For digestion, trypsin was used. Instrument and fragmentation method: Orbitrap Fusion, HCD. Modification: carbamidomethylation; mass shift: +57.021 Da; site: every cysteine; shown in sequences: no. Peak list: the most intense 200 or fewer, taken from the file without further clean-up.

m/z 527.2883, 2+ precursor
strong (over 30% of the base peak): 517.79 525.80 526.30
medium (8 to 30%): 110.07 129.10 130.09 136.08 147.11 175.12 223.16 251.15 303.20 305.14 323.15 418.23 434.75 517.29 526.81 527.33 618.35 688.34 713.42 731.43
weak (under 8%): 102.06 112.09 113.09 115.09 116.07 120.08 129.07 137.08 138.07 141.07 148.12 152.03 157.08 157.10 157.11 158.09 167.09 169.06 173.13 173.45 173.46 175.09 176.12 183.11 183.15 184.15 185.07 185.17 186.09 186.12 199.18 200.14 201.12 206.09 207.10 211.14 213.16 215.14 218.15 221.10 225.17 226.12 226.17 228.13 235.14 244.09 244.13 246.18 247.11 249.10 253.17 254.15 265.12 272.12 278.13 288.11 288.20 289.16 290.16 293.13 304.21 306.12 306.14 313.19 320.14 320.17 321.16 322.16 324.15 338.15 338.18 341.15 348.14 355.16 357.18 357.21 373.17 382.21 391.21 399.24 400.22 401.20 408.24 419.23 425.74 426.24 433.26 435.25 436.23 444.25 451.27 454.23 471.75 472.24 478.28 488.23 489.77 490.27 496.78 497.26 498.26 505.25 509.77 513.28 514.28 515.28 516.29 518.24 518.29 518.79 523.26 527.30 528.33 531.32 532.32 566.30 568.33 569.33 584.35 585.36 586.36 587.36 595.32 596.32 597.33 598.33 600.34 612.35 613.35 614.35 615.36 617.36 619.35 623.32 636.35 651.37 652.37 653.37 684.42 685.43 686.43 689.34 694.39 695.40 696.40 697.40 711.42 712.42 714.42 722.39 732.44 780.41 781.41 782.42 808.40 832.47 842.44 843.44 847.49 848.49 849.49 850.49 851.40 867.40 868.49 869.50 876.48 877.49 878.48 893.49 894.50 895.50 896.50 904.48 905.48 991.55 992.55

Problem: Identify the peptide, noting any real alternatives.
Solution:
1) GQHISLN(+0.98)GVK (high)

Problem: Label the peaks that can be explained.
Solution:
* 147.11 = y1
* 246.18 = y2
* 303.20 = y3
* 418.23 = y4
* 531.32 = y5
* 618.35 = y6
* 731.43 = y7
* 868.49 = y8
* 434.75 = y8++
* 186.09 = b2
* 323.15 = b3
* 436.23 = b4
* 523.26 = b5
* 636.35 = b6
* 808.40 = b8
* 129.10 = y1-H2O
* 130.09 = y1-NH3
* 400.22 = y4-H2O
* 401.20 = y4-NH3
* 514.28 = y5-NH3
* 600.34 = y6-H2O
* 713.42 = y7-H2O
* 357.21 = y7-H2O++
* 425.74 = y8-H2O++
* 426.24 = y8-NH3++
* 489.77 = y9-H2O++
* 490.27 = y9-NH3++
* 169.06 = b2-NH3
* 305.14 = b3-H2O
* 306.12 = b3-NH3
* 505.25 = b5-H2O
* 158.09 = a2
* 408.24 = a4
* 157.10 = GV internal
* 173.13 = IS-CO internal
* 183.11 = IS-H2O internal
* 201.12 = IS internal
* 223.16 = HI-CO internal
* 251.15 = HI internal
* 272.12 = N(+0.98)GV internal
* 320.17 = HIS-H2O internal
* 338.18 = HIS internal
* 373.17 = SLN(+0.98)G internal
* 451.27 = HISL internal
* 110.07 = imm H
* 148.12 = y1 isotope
* 304.21 = y3 isotope
* 306.14 = b3-H2O isotope
* 324.15 = b3 isotope
* 419.23 = y4 isotope
* 435.25 = y8++ isotope
* 532.32 = y5 isotope
* 619.35 = y6 isotope
* 714.42 = y7-H2O isotope
* 732.44 = y7 isotope
* 869.50 = y8 isotope

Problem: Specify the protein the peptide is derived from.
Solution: DNA 3'-5' helicase (pcrA, D5RAK1), residues 130 to 139.